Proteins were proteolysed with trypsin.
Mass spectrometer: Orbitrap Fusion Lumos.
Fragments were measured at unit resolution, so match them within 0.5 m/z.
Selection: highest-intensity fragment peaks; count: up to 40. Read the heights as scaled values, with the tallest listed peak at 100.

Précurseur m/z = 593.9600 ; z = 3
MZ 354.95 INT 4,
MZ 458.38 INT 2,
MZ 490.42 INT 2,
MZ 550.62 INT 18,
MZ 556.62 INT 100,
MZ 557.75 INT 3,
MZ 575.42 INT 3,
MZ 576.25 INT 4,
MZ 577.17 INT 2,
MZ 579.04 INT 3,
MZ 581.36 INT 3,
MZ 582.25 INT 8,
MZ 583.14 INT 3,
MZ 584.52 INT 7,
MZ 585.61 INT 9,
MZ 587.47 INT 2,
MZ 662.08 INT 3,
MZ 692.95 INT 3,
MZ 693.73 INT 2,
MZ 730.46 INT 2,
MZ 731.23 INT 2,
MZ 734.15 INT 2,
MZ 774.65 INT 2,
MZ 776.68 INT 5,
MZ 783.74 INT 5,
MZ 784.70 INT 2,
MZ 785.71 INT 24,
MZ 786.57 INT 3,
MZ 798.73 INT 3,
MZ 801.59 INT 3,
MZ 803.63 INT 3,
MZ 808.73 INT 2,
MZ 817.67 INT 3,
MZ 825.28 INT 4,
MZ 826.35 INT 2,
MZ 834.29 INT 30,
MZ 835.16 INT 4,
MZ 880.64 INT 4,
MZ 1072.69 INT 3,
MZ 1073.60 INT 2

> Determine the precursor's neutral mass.
(m/z − 1.00728) × 3 = 1778.858 Da.

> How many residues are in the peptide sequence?
16 residues in total.

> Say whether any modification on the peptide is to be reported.
No.

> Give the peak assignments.
* 458.38 = y(4)
* 354.95 = y(6)++ +LH
* 880.64 = y(8) +GD
* 692.95 = y(12)++
* 785.71 = y(14)++ +GQ
* 834.29 = y(15)++ +P
* 556.62 = y(15)+++
* 801.59 = b(7)
* 1072.69 = b(10) +VGD
* 662.08 = b(12)++ +LH
* 817.67 = b(15)++ +HSS
* 550.62 = y(15)-H2O+++
* 1073.60 = b(10) M+1

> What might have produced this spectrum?
IPGQEEFVGDLHHSSK
Conf.: confident, 99%

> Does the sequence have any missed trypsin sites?
None present.

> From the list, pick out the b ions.
b7, b10, b12 and b15.